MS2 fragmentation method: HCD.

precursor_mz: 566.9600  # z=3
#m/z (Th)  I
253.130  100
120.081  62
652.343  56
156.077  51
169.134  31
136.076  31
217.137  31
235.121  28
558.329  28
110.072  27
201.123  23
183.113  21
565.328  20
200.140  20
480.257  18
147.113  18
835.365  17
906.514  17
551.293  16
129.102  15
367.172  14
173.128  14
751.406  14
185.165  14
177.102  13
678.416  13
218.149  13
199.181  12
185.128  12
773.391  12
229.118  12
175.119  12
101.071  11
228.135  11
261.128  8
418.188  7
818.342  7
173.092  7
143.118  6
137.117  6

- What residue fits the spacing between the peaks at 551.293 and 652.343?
  A residue mass of 101.048, that of threonine (T), matches the observed gap of 101.050.

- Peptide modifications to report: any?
  Yes. Modification list: oxidation on M2.

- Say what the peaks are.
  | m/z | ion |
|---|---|
| 110.072 | imm H |
| 156.077 | y1 |
| 235.121 | y2-H2O |
| 253.130 | y2 |
| 261.128 | b2 |
| 367.172 | y3 |
| 480.257 | y4 |
| 551.293 | y5 |
| 652.343 | y6 |
| 751.406 | y7 |
| 818.342 | b7-NH3 |
| 835.365 | b7 |

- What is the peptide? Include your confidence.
  LM[+15.9949]NESLMLVTALNPH
Estimated confidence: fairly confident
Close rivals: LMNESLM[+15.9949]LVTALNPH, doubtful
These differ only in where the modification sits.

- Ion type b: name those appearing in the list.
  b2 and b7.

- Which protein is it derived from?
  Fumarate hydratase, mitochondrial (FH, P07954), residues 448 to 462.